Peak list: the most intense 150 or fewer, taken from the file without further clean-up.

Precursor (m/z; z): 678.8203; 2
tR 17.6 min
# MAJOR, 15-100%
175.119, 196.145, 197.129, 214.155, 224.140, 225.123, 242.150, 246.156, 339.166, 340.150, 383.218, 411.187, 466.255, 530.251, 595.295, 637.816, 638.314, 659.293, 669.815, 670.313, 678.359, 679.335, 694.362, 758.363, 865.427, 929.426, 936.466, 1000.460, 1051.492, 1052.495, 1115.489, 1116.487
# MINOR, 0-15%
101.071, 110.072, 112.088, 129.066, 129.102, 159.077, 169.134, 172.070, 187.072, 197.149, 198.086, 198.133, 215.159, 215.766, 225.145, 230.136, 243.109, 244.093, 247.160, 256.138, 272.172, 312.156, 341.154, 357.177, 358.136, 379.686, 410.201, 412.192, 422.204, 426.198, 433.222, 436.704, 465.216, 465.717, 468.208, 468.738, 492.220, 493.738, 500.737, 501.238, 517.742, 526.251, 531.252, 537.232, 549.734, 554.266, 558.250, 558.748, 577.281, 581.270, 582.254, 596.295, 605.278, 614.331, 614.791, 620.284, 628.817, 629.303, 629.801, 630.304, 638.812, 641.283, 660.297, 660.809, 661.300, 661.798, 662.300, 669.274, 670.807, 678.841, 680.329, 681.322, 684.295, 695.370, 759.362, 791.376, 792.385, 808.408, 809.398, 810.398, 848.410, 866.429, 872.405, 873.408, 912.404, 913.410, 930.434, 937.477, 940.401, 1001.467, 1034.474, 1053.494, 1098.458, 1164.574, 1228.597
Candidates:
- QIDAGNVEM[+15.9949]HAR, probability 99%
Modifications: oxidation on M9
Matched intensity: 74%
Bond coverage: 11 of 11
Source protein: succinate dehydrogenase (sdhA, Q0RE27)
Position in protein: 185-196
Peaks accounted for: a1 = 101.071; imm H = 110.072; imm R-17 = 112.088; internal AG = 129.066; internal DA-28 = 159.077; internal GN = 172.070; y1 = 175.119; internal DA = 187.072; a2 = 214.155; a2 iso1 = 215.159; b2-18 = 224.140; b2-17 = 225.123; b2-18 iso1 = 225.145; b2 = 242.150; internal AGN = 243.109; internal DAG = 244.093; y2 = 246.156; y2 iso1 = 247.160; b3-18 = 339.166; b3-17 = 340.150; b3-17 iso1 = 341.154; b3 = 357.177; internal DAGN = 358.136; y6(2+) = 379.686; y3 = 383.218; b4-18 = 410.201; b4-17 = 411.187; b4-17 iso1 = 412.192; y7(2+) = 436.704; y8(2+) = 465.216; y8(2+) iso1 = 465.717; y4-64 = 466.255; b5-17 = 468.208; y9-64(2+) = 468.738; y9-17(2+) = 492.220; y9(2+) = 500.737; y9(2+) iso1 = 501.238; y10-64(2+) = 526.251; y4 = 530.251; y4 iso1 = 531.252; y10-17(2+) = 549.734; y10(2+) = 558.250; y10(2+) iso1 = 558.748; b6-18 = 581.270; b6-17 = 582.254; y5-64 = 595.295; y5-64 iso1 = 596.295; y11(2+) = 614.791; y5-18 = 641.283; y5 = 659.293; y5 iso1 = 660.297; p-18(2+) = 669.815; p-17(2+) = 670.313; b7-17 = 681.322; y6-64 = 694.362; y6-64 iso1 = 695.370; y6 = 758.363; y6 iso1 = 759.362; y7-64 = 808.408; y8-64 = 865.427; y8-64 iso1 = 866.429; y7 = 872.405; y7 iso1 = 873.408; y8-17 = 912.404; y8-17 iso1 = 913.410; y8 = 929.426; y8 iso1 = 930.434; y9-64 = 936.466; y9-64 iso1 = 937.477; y9 = 1000.460; y9 iso1 = 1001.467; y10-64 = 1051.492; y10-64 iso1 = 1052.495; y10-64 iso2 = 1053.494; y10-17 = 1098.458; y10 = 1115.489; y10 iso1 = 1116.487; y11-64 = 1164.574

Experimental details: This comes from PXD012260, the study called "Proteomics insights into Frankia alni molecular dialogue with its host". Sample from Frankia alni ACN14a. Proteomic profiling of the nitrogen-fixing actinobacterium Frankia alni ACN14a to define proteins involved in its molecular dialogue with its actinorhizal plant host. Sample conditions: strain: ACN14a. Proteolysis was carried out with trypsin. Instrument = Q Exactive.